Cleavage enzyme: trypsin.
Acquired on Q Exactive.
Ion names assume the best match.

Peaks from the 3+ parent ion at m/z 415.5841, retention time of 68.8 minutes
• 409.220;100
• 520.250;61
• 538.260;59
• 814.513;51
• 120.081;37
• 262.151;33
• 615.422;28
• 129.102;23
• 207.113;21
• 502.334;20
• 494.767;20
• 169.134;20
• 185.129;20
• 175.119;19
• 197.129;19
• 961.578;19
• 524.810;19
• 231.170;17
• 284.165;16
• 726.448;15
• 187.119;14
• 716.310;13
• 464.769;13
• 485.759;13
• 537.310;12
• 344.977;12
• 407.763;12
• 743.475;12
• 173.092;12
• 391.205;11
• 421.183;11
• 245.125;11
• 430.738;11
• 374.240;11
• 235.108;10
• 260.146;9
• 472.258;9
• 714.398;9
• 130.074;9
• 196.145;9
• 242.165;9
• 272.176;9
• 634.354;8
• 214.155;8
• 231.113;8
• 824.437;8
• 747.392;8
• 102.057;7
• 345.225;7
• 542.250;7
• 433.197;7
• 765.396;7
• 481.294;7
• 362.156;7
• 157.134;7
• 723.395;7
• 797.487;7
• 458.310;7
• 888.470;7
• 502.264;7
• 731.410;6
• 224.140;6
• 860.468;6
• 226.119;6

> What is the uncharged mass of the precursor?
Take the m/z, subtract 1.00728, multiply what remains by 3, and you get 1243.730 Da.

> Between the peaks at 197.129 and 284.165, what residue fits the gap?
A difference of 87.036 is observed; it matches serine (S), residue mass 87.032.

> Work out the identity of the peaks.
814.513 = y(7) | 120.081 = imm. F | 615.422 = y(5) | 129.102 = y(1)-H2O | 502.334 = y(4) | 169.134 = a(2) | 197.129 = b(2) | 961.578 = y(8) | 524.810 = y(9)++ | 284.165 = b(3) | 726.448 = y(6)-NH3 | 407.763 = y(7)++ | 743.475 = y(6) | 374.240 = y(3) | 481.294 = y(8)++ | 797.487 = y(7)-NH3 | 502.264 = b(5)

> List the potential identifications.
PVSFAQLKNLK
Confidence: 99%

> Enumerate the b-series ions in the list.
b2, b3 and b5.

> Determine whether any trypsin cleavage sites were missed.
Cleavage was missed after K8, for a total of 1.

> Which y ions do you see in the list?
y3, y4, y5, y6, y7, y8 and y9.